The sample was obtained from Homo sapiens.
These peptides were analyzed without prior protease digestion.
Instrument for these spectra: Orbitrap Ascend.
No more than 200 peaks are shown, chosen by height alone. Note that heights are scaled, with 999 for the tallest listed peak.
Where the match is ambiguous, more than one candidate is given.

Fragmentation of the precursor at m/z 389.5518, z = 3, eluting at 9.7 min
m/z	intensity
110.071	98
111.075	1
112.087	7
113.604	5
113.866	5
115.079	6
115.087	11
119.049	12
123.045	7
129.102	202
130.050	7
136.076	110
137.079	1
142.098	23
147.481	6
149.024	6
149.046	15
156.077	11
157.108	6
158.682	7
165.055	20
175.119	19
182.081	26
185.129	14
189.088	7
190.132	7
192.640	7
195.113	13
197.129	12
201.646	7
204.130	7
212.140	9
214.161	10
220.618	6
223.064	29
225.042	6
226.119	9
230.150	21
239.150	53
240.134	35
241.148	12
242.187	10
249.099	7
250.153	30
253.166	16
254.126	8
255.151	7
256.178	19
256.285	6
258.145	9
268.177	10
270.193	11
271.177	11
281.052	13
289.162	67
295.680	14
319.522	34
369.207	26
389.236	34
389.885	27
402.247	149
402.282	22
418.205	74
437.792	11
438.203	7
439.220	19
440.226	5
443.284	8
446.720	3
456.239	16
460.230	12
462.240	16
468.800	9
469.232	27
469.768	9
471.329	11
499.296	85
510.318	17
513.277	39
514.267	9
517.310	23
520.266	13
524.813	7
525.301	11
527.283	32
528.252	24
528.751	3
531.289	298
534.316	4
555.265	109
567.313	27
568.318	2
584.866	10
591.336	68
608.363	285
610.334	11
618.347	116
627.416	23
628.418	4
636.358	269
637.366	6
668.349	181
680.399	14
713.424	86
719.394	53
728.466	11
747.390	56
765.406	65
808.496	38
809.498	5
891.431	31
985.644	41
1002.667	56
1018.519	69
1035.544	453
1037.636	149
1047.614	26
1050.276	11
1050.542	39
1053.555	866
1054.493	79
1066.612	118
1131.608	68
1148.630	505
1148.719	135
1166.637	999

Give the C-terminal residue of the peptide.
Leucine or isoleucine, symbol L/I.

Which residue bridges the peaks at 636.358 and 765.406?
The gap amounts to 129.048; the matching residue is glutamate (E) at residue mass 129.043.

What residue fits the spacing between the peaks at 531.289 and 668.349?
Observed difference: 137.060. Matching residue: histidine (H). Residue mass: 137.059.

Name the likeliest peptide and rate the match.
VRKDHENRL (confident, 99%)

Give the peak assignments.
m/z 1166.637: p
m/z 1035.544: b8
m/z 531.289: y4
m/z 608.363: a5
m/z 636.358: b5
m/z 668.349: y5
m/z 402.247: y3
m/z 618.347: b5-H2O
m/z 110.071: immonium H
m/z 499.296: b4
m/z 1018.519: b8-NH3
m/z 765.406: b6
m/z 747.390: b6-H2O
m/z 239.150: b2-NH3
m/z 513.277: y4-H2O
m/z 1050.542: y8-NH3
m/z 250.153: b4++
m/z 256.178: b2
m/z 456.239: y7++
m/z 241.148: b4-H2O++
m/z 271.177: y2-NH3
m/z 270.193: y2-H2O
m/z 514.267: y4-NH3
m/z 112.087: immonium R-NH3
m/z 192.640: b3++
m/z 637.366: b5 iso1
m/z 111.075: immonium H iso1
Another precursor seems to contribute: KTKKIKEKY [z=3] - y1 182.081, b2 230.150, y3 439.220, y4 567.313, y5 680.399, y6 808.496, y8 1037.636